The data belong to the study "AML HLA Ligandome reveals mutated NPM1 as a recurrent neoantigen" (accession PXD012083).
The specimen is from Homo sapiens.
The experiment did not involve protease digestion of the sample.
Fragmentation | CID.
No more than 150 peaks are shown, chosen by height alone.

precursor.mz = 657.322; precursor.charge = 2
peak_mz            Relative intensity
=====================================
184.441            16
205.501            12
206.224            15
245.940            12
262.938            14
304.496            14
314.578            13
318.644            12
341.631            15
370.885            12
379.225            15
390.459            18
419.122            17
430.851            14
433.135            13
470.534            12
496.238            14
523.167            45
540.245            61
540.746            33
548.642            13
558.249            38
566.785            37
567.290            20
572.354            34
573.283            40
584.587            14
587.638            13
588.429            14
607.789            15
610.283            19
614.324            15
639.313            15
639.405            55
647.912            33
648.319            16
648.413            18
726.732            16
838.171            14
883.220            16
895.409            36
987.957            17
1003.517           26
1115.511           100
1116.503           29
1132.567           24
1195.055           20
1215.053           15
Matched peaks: {"496.24": "y4", "610.28": "y5 +N", "895.41": "y8 +GDL", "1115.51": "y10 +GY", "558.25": "y10²⁺", "607.79": "y11²⁺ +V", "1003.52": "b10", "1132.57": "b11 +E", "566.79": "b11²⁺", "648.32": "precursor-H2O²⁺", "567.29": "b11²⁺ 13C"}
Candidates, best first:
1. VVGYGDLNGKEY, 99%
Mods: none; Formula: C59H88N14O20; Theoretical neutral mass: 1312.6299 Da; Cleavages seen: 7 of 11; From protein: Cathepsin S (CTSS, P25774); Position in protein: 282-293; Taxon: Homo sapiens